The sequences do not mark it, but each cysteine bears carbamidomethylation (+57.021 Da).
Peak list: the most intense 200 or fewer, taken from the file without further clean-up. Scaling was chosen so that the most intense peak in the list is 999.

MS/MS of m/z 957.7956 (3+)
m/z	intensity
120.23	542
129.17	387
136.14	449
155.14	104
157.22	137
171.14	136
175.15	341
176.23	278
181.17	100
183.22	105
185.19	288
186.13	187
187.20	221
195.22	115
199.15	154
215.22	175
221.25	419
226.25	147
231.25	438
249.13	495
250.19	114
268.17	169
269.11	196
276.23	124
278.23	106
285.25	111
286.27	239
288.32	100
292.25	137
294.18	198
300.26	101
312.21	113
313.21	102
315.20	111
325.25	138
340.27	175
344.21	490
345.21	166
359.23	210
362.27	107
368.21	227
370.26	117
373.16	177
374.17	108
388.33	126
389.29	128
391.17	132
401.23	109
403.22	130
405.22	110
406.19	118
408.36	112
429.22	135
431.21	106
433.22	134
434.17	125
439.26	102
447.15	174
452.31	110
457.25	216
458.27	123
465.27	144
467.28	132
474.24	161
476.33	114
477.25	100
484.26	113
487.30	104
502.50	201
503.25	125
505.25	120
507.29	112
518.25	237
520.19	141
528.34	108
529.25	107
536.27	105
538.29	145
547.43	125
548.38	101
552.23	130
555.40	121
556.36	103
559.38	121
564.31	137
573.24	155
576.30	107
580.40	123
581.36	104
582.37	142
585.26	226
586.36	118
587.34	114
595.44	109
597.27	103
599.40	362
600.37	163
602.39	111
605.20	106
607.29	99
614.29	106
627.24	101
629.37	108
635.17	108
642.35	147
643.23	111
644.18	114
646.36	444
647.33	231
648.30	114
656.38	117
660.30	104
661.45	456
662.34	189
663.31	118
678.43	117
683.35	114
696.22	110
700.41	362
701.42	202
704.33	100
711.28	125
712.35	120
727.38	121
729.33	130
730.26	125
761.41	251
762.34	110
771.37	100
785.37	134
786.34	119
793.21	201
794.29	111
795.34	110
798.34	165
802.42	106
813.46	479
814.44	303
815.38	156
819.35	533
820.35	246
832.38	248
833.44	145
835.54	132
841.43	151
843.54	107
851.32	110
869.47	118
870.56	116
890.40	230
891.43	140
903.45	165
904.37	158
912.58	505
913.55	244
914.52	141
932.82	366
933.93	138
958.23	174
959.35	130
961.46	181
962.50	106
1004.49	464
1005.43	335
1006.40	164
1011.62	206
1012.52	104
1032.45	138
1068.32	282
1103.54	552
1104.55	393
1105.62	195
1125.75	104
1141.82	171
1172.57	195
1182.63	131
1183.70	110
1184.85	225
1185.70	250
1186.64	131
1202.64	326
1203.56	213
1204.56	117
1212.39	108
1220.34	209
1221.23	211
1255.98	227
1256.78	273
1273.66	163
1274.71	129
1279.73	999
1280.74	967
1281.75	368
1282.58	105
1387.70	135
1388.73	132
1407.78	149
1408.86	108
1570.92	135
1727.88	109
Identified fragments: 175.15 y1, 447.15 y4, 518.25 y5, 646.36 y6, 761.41 y7, 832.38 y8, 903.45 y9, 1004.49 y10, 1103.54 y11, 1202.64 y12, 1273.66 y13, 373.16 b4, 520.19 b5, 607.29 b6, 793.21 b8, 661.45 b13 2+, 835.54 b16 2+, 1256.78 b25 2+, 429.22 y4-H2O, 629.37 y6-NH3, 268.17 b3-H2O, 660.30 b7-H2O, 1011.62 y19 2+ or b20-H2O 2+, 1387.70 y14 or y27 2+, 120.23 imm. F, 136.14 imm. Y, 647.33 y6 isotope, 762.34 y7 isotope, 794.29 b8 isotope, 833.44 y8 isotope, 1005.43 y10 isotope, 1104.55 y11 isotope, 1203.56 y12 isotope, 1274.71 y13 isotope
Top hit: PSTSM[Oxidation]SADGPFNLYNAVVTAADKASANR
Confidence: 99%
Calculated mass: 2870.3505 Da
Protein: L-asparaginase 2 (ansB, P00805)
Residues: 139-166
Species: Escherichia coli

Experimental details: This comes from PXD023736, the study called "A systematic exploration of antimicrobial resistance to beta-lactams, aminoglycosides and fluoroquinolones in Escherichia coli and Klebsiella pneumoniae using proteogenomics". The sample derives from Escherichia coli. Clinical Escherichia coli and Klebsiella pneumoniae isolates were profiled by whole genome sequencing, broth microdilution susceptibility testing and shotgun proteomics to see which antimicrobial resistance proteins can be detected by LC-MS/MS and explain resistance to beta-lactams, aminoglycosides and fluoroquinolones. Protein abundances, including porins, were compared between resistant and susceptible isolates. Sample conditions: material: cell pellet; medium: Mueller-Hinton II broth; time: overnight culture. Digestion of the proteins employed trypsin. Data were collected with HCD fragmentation on Orbitrap Fusion Lumos. Fragment tolerance: 0.5 m/z.